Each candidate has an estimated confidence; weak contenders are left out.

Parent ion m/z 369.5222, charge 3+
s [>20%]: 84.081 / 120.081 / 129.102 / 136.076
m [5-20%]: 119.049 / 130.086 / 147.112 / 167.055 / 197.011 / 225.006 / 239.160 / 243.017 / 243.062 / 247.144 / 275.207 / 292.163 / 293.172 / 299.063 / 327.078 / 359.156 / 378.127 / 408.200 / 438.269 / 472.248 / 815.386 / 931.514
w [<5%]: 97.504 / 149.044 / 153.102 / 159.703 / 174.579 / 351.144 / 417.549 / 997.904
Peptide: YKDDFYKK
Match probability: 99%
Molecular formula: C53H75N11O15
Calculated mass: 1105.5444 Da
Share of listed intensity explained: 75%
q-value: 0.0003
Peak identities: 136.076: Imm-Y; 84.081: Imm-K-NH3; 129.102: y1-H2O; 120.081: Imm-F; 147.112: y1; 292.163: b2; 438.269: y3; 472.248: y7++; 275.207: y2; 293.172: y4++; 815.386: y6; 130.086: y1-NH3; 378.127: internal-DDF; 408.200: y6++; 359.156: internal-KDD

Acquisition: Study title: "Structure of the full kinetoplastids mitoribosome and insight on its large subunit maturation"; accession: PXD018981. Species in the dataset: Leishmania tarentolae and Trypanosoma cruzi cruzi. Digestion enzyme: trypsin. The peptides were measured on Q Exactive.